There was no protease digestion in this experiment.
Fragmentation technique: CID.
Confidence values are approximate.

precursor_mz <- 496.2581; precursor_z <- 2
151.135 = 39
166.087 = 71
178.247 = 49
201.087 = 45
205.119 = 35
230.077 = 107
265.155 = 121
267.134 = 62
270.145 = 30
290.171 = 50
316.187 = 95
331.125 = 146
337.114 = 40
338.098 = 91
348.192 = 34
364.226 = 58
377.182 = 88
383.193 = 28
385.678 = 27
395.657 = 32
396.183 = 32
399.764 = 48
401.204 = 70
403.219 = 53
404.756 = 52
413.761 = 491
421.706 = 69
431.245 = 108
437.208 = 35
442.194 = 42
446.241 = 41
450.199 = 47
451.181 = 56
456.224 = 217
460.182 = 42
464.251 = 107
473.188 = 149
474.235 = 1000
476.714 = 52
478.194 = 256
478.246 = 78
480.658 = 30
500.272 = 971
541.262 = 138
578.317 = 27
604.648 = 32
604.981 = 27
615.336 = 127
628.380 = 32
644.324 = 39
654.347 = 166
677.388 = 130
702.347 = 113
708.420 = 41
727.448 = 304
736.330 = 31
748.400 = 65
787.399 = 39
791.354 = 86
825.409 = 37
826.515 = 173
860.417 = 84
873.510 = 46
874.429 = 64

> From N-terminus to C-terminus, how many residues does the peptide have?
The peptide has 10 residues.

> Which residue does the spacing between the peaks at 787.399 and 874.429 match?
gap=87.030; residue=serine (S); residue mass=87.032

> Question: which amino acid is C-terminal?
V = valine.

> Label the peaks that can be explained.
474.235,b_5-H2O
500.272,y_5
874.429,b_9
403.219,y_4
787.399,b_8
644.324,y_7
205.119,y_2
348.192,b_3
383.193,internal-SPPT

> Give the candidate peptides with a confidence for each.
#1 SLFGSPPTSV | very likely
Another precursor seems to contribute: NYVPEVSAL, charge 2, m/z 496.26; its peaks: y_3 290.171, b_3 377.182, y_6 615.336, b_6 702.347, b_8 860.417